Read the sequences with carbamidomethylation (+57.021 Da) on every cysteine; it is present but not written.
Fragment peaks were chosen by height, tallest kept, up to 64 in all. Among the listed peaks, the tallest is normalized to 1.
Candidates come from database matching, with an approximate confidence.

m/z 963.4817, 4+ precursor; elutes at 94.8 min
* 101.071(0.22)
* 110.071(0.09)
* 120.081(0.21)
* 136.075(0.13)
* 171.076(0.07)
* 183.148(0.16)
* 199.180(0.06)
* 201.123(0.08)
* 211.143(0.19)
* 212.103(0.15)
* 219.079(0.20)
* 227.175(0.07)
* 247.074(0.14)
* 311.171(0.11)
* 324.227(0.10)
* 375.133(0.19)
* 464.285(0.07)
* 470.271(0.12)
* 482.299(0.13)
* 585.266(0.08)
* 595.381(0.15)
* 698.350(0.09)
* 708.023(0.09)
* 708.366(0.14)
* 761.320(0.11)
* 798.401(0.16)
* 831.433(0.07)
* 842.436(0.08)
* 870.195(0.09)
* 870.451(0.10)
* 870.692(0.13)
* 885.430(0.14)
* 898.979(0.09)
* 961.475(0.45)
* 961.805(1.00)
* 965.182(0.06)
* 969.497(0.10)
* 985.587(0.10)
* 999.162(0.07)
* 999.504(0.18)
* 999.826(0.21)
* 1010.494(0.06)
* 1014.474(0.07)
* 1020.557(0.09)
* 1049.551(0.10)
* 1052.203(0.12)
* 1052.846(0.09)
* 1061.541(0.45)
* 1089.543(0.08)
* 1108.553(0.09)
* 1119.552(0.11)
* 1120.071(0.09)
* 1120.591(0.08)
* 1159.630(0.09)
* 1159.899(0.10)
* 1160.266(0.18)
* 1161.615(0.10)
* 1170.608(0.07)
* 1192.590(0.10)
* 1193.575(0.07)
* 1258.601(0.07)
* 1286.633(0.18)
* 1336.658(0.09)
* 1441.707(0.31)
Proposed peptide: DMQPLLSALPNVGMFDPSFRVPGTQAASTSHQPPTR
Certainty: 90%
Monoisotopic mass: 3849.8931 Da
Precursor error: +1.2 ppm
Cleavages seen: 11 of 35
Source protein: NEDD4-binding protein 1 (N4BP1, O75113)
Protein positions: 779-814
Organism: Homo sapiens
Stretches of unproven order: D1-M2, P4-L5, S7-A8, P10-V12, G13-M14, F15-D16, P17-A27, S28-Q32, P33-R36
What each peak is:
Imm-Q 101.07
Imm-H 110.07
Imm-F 120.08
a2 219.08
b2 247.07
internal PNV 311.17
internal PLL 324.23
b3 375.13
y4 470.27
internal PLLSA 482.30
b5 585.27
internal PLLSAL 595.38
b6 698.35
y20+++ 708.02
y27+++ 961.48
y27+++ iso1 961.81
b9 969.50
y28+++ 999.16
y28+++ iso1 999.50
y9 1010.49
b10-NH3 1049.55
y20++ 1061.54
y31+++ 1089.54
y22++ 1192.59
y24++ 1286.63
y27++ 1441.71

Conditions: Material from Homo sapiens was analysed. The protein sample was treated with trypsin for digestion. Fragmentation used: HCD.